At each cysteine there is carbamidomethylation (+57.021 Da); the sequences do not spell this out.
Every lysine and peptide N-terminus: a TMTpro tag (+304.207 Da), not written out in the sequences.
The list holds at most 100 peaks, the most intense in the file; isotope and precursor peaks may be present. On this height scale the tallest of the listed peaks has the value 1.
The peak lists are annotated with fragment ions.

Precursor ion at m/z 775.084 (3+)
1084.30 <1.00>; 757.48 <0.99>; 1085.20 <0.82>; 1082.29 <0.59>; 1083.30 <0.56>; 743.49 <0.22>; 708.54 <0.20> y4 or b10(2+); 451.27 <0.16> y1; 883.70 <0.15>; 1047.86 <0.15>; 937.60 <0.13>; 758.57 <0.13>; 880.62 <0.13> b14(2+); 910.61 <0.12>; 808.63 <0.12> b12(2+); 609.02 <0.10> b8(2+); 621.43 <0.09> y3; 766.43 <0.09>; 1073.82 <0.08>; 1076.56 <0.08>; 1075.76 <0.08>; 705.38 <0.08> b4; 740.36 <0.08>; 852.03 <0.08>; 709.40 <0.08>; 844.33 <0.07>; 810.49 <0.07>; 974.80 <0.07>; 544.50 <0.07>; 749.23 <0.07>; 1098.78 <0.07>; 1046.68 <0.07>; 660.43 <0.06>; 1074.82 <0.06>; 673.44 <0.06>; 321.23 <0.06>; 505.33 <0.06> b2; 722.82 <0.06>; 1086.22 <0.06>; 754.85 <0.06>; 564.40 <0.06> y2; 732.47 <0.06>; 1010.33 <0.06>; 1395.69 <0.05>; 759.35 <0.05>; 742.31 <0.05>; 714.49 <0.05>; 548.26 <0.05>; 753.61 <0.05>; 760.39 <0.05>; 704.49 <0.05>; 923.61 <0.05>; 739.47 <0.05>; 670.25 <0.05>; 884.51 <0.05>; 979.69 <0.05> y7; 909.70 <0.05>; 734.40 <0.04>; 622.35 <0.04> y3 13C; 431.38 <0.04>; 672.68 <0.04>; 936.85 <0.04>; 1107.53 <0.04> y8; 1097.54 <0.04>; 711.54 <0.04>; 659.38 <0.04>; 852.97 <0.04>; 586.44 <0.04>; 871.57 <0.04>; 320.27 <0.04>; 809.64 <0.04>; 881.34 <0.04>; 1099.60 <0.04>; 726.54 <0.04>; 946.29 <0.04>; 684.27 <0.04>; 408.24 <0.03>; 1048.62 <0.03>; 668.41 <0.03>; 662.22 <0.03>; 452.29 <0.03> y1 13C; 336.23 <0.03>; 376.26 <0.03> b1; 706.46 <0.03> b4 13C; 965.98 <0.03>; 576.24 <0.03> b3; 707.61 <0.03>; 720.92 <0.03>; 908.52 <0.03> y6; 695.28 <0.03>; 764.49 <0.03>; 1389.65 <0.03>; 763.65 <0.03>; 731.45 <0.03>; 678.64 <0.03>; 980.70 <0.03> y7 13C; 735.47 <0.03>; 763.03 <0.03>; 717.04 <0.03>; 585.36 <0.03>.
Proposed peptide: AEAERPEEQAEASGLK
Confidence: almost certain
Formula: C86[13C]14H165N23[15N]4O35
Theoretical neutral mass: 2322.2312 Da
Cleavages seen: 11 of 15
Protein: A-kinase anchor protein 12 (AKAP12, Q02952)
Protein positions: 1072-1087
Organism: Homo sapiens

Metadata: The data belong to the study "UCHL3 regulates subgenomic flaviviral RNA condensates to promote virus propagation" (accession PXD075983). Species of origin: Homo sapiens. Sample details: strain: HEK293; material: streptavidin pulldown of cell lysate; extract: biotinylated proteins (BASU proximity labelling, streptavidin enrichment); mixed conditions: ZIKV sfRNA-BoxB or control RNA motif, Zika virus or mock infection. Peptides were generated by digestion with trypsin. Recorded with CID fragmentation (instrument: Q Exactive HF). Fragments were measured at unit resolution, so match them within 0.5 m/z.